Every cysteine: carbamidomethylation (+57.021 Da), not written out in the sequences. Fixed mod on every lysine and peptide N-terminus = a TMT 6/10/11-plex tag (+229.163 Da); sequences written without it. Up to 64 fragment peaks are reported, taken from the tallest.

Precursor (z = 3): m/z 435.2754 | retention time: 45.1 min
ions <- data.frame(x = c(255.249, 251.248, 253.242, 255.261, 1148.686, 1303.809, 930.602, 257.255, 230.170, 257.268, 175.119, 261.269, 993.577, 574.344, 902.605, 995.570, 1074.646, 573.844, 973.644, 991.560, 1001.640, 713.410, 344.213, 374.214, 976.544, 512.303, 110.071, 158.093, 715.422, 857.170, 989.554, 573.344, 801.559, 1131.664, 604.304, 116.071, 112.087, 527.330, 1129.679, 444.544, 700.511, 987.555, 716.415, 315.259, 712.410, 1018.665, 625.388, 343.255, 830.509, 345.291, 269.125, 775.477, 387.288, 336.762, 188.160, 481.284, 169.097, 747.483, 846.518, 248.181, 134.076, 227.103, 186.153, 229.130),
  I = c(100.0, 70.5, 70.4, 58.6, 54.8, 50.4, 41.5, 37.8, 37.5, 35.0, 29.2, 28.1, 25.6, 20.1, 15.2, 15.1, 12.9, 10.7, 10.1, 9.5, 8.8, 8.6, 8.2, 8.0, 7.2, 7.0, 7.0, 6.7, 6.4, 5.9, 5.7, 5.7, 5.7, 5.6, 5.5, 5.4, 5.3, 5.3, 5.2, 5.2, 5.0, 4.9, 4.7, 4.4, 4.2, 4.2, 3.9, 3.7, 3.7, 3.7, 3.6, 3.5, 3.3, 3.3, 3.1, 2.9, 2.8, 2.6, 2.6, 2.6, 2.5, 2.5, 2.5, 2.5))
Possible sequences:
1. LKTEAQR	90%
Modified residues: only the fixed ones
Molecular formula: C51[13C]8H104N14[15N]2O16
Calculated mass: 1302.8025 Da
Precursor error: +1.4 ppm
Matched intensity: 25%
Protein match: Major vault protein (A0A3Q2D114)
Location: 768-774
Protein's organism: Cyprinodon variegatus
Neutral mass: 1302.804 Da
Peaks accounted for: 175.119 y1 +R | 374.214 y3 +AQ | 604.304 y5 +TE | 481.284 y6(2+) +K | 343.255 b1 +L | 700.511 b2 +K | 801.559 b3 +T | 930.602 b4 +E | 1001.640 b5 +A | 158.093 y1-NH3 | 315.259 a1 | 902.605 a4 | 973.644 a5 | 1303.809 prec | 112.087 imm. R-NH3 | 230.170 intact tag

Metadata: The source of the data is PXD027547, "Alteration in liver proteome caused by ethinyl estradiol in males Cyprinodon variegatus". The sample was sourced from Cyprinodon variegatus. The sample: run type: fraction series; material: liver; sex: male; TMT mix: 5 ethinyl estradiol 100 ng/L pools and 5 solvent control (DMSO) pools; time: 7 days exposure. The peptides result from digestion with trypsin. Measurements were performed with LTQ Orbitrap Elite as the instrument.